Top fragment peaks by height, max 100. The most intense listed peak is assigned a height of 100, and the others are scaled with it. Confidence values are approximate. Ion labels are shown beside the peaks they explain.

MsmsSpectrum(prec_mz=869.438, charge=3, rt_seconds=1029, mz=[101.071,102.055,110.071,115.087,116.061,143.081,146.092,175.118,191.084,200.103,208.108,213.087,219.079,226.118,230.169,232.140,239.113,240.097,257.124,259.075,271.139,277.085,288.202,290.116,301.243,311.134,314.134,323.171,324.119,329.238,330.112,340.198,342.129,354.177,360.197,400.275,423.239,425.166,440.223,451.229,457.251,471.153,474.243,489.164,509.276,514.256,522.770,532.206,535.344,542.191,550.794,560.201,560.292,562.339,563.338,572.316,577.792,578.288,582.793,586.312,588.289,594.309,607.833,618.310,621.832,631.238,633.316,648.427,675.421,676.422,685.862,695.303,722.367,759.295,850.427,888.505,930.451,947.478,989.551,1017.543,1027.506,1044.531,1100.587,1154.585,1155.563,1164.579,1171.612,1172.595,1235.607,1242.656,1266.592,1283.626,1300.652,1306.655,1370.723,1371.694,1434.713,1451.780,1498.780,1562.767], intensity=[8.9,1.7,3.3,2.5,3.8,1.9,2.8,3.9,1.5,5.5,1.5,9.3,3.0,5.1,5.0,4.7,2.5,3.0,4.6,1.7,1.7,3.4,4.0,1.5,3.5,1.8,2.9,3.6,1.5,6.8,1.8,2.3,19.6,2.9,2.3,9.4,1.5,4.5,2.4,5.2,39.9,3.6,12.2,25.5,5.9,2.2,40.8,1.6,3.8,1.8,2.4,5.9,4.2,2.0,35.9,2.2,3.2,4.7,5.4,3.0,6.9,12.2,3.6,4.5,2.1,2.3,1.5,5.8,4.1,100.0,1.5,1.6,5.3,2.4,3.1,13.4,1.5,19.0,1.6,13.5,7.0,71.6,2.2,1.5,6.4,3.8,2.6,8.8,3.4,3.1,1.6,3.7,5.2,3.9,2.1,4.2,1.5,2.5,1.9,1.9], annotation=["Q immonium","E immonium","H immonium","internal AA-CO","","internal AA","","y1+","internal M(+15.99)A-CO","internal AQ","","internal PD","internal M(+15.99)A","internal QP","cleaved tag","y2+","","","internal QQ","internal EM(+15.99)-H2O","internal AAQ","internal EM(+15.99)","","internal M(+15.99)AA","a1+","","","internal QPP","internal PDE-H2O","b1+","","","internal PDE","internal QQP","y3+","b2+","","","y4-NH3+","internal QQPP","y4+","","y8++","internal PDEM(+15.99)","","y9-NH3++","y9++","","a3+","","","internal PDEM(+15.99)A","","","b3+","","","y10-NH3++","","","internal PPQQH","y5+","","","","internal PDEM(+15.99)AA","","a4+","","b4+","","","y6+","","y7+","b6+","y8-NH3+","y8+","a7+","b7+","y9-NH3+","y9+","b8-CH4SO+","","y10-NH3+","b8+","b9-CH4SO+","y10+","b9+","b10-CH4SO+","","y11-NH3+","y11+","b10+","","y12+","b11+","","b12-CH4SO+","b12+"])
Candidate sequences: {"(+229.16)-VAYIPDEM(+15.99)AAQQPPQQHPQGR": "high, 99%"}
Matched intensity: 86%
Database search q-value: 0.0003
Protein match: Insulin-like growth factor 2 mRNA-binding protein 3 (IGF2BP3, Q5ZLP8)
Residues: 151-171
Order not shown by the fragments: P5-D6

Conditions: Sample organism: Gallus gallus. Sample details: strain: specific-pathogen-free chicken; material: bursa of Fabricius; fraction: 8. The digesting enzyme was trypsin. Instrument: Q Exactive Plus, HCD.